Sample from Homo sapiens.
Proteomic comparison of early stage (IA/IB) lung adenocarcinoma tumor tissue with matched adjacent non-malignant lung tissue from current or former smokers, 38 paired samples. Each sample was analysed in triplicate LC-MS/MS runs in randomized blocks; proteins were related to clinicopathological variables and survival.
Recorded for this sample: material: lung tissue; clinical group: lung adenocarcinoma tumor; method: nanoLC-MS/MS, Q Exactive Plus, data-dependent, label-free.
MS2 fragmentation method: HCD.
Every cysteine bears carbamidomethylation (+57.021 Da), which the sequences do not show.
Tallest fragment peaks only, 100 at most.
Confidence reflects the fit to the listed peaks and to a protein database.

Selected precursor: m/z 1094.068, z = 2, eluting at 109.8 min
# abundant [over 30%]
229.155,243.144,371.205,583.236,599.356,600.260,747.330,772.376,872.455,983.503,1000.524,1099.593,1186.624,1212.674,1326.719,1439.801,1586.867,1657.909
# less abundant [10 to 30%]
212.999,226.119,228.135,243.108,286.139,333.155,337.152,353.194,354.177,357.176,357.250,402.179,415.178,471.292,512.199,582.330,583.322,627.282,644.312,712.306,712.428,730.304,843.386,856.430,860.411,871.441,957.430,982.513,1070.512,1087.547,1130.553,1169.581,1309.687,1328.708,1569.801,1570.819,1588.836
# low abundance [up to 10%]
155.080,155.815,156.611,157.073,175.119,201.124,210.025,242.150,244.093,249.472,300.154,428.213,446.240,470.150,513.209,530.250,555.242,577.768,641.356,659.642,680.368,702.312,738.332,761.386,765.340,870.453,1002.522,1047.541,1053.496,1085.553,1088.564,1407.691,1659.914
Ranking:
* GDLENAFLNLVQCIQNKPL isolated at M+1 0.90
Mods: only the fixed ones; Molecular formula: C96H156N26O30S; Protein: Annexin A2 (ANXA2, P07355); Residues: 250-268; Organism: Homo sapiens; Residues whose order the peaks leave open: G1-L3, P18-L19
Labelled peaks: 229.155 = y2; 1326.719 = y11; 1439.801 = y12; 1099.593 = y9; 1000.524 = y8; 1586.867 = y13; 872.455 = y7; 583.236 = b6-NH3; 599.356 = y5; 600.260 = b6; 747.330 = b7; 983.503 = y8-NH3; 371.205 = int. QNK; 243.144 = int. NK; 1212.674 = y10; 1186.624 = b11; 1657.909 = y14; 286.139 = b3; 1087.547 = b10; 357.250 = y3; 1070.512 = b10-NH3; 228.135 = int. LN; 730.304 = b7-NH3; 471.292 = y4; 402.179 = int. QCI; 582.330 = y5-NH3; 512.199 = b5-NH3; 860.411 = b8; 843.386 = b8-NH3; 957.430 = b9-NH3; 1309.687 = y11-NH3; 415.178 = b4; 1169.581 = b11-NH3; 712.428 = y6; 333.155 = int. NAF; 243.108 = int. QN; 357.176 = int. LEN; 242.150 = int. IQ; 244.093 = int. EN; 446.240 = int. NAFL; 428.213 = int. LENA